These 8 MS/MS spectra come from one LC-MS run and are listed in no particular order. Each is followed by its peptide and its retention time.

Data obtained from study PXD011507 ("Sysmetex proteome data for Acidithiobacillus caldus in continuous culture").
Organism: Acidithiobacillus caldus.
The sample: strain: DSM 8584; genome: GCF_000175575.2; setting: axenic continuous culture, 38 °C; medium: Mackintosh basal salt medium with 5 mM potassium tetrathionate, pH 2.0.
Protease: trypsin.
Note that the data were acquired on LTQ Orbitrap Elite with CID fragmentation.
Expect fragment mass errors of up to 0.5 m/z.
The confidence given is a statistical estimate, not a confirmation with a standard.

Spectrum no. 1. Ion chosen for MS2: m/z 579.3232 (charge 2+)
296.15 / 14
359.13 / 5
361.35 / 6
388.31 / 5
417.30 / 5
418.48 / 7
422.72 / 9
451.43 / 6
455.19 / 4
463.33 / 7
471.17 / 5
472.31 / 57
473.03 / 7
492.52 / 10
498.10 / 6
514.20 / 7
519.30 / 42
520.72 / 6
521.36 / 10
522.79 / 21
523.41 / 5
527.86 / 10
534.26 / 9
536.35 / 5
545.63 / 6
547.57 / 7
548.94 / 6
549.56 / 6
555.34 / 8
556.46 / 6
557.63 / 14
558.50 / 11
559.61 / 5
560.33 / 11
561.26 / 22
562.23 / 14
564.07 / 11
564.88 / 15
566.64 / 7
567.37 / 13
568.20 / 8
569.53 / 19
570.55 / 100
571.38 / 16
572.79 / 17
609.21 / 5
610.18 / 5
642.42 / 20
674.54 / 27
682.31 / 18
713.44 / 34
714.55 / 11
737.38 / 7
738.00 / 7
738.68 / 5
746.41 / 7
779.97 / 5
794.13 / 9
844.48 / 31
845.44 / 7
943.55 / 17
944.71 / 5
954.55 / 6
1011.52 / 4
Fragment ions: 296.15 -> b3-H2O, 417.30 -> a4, 418.48 -> y4, 422.72 -> y8 2+, 472.31 -> y9 2+, 522.79 -> y10 2+, 555.34 -> y5, 570.55 -> precursor-H2O 2+, 642.42 -> y6, 713.44 -> y7, 714.55 -> y7 isotope, 844.48 -> y8, 845.44 -> y8 isotope, 943.55 -> y9, 944.71 -> y9 isotope, 954.55 -> b9, 1011.52 -> b10
Best hit: LTVMASHTLGK
Match confidence: very high, 99%
Eluted at 36.0 min

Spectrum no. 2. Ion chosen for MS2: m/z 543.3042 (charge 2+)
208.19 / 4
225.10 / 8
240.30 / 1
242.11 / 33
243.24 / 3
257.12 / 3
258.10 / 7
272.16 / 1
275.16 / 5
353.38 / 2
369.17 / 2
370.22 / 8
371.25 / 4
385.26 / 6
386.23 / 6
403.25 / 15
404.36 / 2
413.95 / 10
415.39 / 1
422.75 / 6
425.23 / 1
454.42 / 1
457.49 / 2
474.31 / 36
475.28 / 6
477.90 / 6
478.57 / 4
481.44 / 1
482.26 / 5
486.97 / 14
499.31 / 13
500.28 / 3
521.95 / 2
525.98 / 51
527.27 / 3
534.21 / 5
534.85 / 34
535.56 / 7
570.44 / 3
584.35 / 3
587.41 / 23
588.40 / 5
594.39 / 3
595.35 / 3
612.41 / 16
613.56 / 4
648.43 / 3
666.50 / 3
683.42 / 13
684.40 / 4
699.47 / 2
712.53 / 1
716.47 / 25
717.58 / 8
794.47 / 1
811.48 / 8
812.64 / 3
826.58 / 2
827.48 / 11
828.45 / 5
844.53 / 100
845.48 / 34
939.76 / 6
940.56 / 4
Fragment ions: 225.10 -> b2-NH3, 242.11 -> b2, 257.12 -> y2-H2O, 258.10 -> y2-NH3, 275.16 -> y2, 370.22 -> b3, 385.26 -> y3-H2O, 386.23 -> y3-NH3, 403.25 -> y3, 404.36 -> y3 isotope, 413.95 -> y7-H2O 2+, 422.75 -> y7 2+, 474.31 -> y4, 475.28 -> y4 isotope, 482.26 -> b4-NH3, 486.97 -> y8 2+, 499.31 -> b4, 500.28 -> b4 isotope, 570.44 -> y5-NH3, 584.35 -> a5, 587.41 -> y5, 588.40 -> y5 isotope, 594.39 -> b5-H2O, 595.35 -> b5-NH3, 612.41 -> b5, 613.56 -> b5 isotope, 683.42 -> b6, 684.40 -> b6 isotope, 716.47 -> y6, 717.58 -> y6 isotope, 811.48 -> b7, 812.64 -> b7 isotope, 827.48 -> y7-NH3, 828.45 -> y7-NH3 isotope, 844.53 -> y7, 845.48 -> y7 isotope
Best hit: LQQEIAQQK
Match confidence: very high, 99%
Eluted at 24.1 min

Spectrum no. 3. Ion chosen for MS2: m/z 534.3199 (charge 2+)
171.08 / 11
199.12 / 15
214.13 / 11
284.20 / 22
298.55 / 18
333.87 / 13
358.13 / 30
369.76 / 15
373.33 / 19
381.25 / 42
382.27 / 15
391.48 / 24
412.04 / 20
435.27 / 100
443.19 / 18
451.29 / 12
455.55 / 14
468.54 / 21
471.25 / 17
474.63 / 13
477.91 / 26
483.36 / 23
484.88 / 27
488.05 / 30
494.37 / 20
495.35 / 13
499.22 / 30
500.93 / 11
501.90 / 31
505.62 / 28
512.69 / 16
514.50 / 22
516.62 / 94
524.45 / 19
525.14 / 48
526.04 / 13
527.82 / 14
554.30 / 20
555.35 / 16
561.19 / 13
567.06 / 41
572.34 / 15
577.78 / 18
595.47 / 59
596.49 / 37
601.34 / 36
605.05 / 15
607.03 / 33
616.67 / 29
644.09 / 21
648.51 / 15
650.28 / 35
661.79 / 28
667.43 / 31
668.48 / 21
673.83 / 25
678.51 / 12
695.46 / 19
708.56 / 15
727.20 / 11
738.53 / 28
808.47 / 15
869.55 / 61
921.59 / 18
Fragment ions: 171.08 -> a2, 199.12 -> b2, 369.76 -> y6 2+, 373.33 -> y3, 435.27 -> y7 2+, 471.25 -> y4-NH3, 484.88 -> y8 2+, 525.14 -> precursor-H2O 2+, 601.34 -> y5, 695.46 -> b6, 738.53 -> y6, 808.47 -> b7, 869.55 -> y7, 921.59 -> b8
Best hit: VVMHLDILK
Match confidence: very high, 99%
Eluted at 50.6 min

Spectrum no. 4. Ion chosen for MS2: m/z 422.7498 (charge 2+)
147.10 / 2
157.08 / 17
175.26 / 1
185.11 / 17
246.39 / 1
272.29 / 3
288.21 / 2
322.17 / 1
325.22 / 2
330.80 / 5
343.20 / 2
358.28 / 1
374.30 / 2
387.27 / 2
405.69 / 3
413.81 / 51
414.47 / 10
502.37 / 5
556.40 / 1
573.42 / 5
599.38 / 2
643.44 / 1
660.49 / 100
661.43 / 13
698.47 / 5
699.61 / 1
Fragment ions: 157.08 -> a2, 185.11 -> b2, 272.29 -> b3, 325.22 -> b4-H2O, 330.80 -> y6 2+, 374.30 -> y3, 413.81 -> precursor-H2O 2+, 502.37 -> y4, 573.42 -> y5, 599.38 -> b6, 660.49 -> y6, 661.43 -> y6 isotope, 698.47 -> b7, 699.61 -> b7 isotope
Best hit: AISAQQVK
Match confidence: very high, 99%
Eluted at 22.4 min

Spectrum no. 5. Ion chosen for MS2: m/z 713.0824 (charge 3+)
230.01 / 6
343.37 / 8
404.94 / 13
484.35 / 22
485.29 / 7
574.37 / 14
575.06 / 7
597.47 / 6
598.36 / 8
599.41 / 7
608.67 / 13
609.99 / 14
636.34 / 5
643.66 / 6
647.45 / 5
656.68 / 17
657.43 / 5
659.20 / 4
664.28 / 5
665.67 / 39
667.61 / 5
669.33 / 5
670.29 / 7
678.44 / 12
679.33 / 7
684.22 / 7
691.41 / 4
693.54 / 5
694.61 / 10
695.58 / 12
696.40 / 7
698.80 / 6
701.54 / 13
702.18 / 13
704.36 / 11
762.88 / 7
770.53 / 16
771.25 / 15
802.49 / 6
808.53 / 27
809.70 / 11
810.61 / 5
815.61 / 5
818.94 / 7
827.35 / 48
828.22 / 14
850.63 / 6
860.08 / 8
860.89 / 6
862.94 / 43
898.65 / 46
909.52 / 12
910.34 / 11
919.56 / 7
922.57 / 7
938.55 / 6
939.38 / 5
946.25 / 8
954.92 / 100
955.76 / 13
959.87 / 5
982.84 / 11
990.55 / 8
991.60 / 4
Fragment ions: 230.01 -> b2, 343.37 -> b3, 404.94 -> y7 2+, 484.35 -> y4, 574.37 -> y10 2+, 597.47 -> y5, 598.36 -> b6, 608.67 -> b12 2+, 609.99 -> y11 2+, 665.67 -> b13 2+, 678.44 -> y12 2+, 770.53 -> y14 2+, 771.25 -> b15 2+, 808.53 -> y7, 809.70 -> y7 isotope, 827.35 -> y15 2+ or b16 2+, 862.94 -> y16 2+, 919.56 -> b9, 922.57 -> y8, 954.92 -> y18 2+, 990.55 -> b10, 991.60 -> b10 isotope
Best hit: TQLAAILAHAPQNPNIPVLR
Match confidence: very high, 99%
Eluted at 63.0 min

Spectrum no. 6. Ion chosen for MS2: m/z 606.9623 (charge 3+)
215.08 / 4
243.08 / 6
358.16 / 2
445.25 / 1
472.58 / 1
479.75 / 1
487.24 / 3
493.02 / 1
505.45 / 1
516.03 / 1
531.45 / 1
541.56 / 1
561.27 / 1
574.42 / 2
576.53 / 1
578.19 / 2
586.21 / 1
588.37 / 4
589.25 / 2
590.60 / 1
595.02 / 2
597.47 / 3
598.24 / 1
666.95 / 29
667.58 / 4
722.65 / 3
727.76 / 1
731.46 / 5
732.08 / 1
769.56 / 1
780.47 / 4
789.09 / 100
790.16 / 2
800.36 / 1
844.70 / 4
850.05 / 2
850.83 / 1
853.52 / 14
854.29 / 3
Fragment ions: 215.08 -> a2, 243.08 -> b2, 358.16 -> b3, 487.24 -> b4, 666.95 -> y12 2+, 731.46 -> y13 2+, 789.09 -> y14 2+, 853.52 -> y15 2+
Best hit: IEDEPNYEAALAHLPH
Match confidence: very high, 99%
Eluted at 53.7 min

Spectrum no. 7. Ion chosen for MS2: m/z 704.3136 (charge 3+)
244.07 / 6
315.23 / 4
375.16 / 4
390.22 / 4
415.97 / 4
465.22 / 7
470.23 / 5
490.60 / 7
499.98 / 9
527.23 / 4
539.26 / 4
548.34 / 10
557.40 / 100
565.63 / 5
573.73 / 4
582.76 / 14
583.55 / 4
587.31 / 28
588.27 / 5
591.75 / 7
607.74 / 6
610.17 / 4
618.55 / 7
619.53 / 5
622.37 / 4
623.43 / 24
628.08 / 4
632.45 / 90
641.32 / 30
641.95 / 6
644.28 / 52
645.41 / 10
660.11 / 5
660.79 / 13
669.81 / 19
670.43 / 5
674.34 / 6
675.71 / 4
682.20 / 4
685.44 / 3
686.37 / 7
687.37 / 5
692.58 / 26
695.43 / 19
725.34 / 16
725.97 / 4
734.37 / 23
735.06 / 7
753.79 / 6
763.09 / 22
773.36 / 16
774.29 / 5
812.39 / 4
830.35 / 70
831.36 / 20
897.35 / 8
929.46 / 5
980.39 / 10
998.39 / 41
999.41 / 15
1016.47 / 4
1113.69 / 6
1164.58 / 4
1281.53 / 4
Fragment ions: 375.16 -> y3, 465.22 -> y9 2+, 499.98 -> b9 2+ or y10-H2O 2+, 539.26 -> b10-H2O 2+, 548.34 -> b10 2+, 557.40 -> y11 2+, 582.76 -> b11-H2O 2+, 587.31 -> y5, 588.27 -> y5 isotope, 591.75 -> b11 2+, 607.74 -> y12 2+, 632.45 -> b12-H2O 2+, 641.32 -> b12 2+, 644.28 -> y6, 645.41 -> y6 isotope, 660.79 -> b13-H2O 2+, 669.81 -> b13 2+, 725.34 -> b14-H2O 2+, 734.37 -> b14 2+, 753.79 -> b15-H2O 2+, 763.09 -> b15 2+, 773.36 -> y7, 774.29 -> y7 isotope, 812.39 -> y8-H2O, 830.35 -> y8, 831.36 -> y8 isotope, 897.35 -> b8, 929.46 -> y9, 980.39 -> b9-H2O, 998.39 -> b9, 999.41 -> b9 isotope, 1016.47 -> y10, 1281.53 -> b12
Best hit: DLHASEDETPSVGEGPDAER
Match confidence: very high, 99%
Eluted at 35.2 min

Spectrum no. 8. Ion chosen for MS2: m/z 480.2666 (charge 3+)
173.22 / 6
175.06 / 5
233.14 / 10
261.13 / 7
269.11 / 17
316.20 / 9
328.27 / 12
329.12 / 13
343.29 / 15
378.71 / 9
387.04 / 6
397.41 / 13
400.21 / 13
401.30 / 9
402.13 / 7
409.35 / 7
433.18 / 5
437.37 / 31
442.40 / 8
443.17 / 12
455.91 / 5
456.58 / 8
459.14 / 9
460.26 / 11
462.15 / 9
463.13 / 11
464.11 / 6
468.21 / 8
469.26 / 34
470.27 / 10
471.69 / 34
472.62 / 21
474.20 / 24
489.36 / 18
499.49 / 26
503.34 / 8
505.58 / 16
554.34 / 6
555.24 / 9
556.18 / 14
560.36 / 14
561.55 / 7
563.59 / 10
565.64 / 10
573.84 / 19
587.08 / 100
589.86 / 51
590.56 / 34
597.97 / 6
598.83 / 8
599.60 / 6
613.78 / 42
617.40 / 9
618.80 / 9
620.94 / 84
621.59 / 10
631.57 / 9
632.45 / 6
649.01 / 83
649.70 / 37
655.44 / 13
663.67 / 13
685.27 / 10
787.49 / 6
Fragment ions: 175.06 -> y1, 329.12 -> b4, 409.35 -> y10 3+, 499.49 -> y8 2+, 505.58 -> b10 2+, 556.18 -> y9 2+, 613.78 -> y10 2+, 649.01 -> y11 2+, 655.44 -> y5
Best hit: AAADLLNDPQVRR
Match confidence: very high, 99%
Eluted at 37.4 min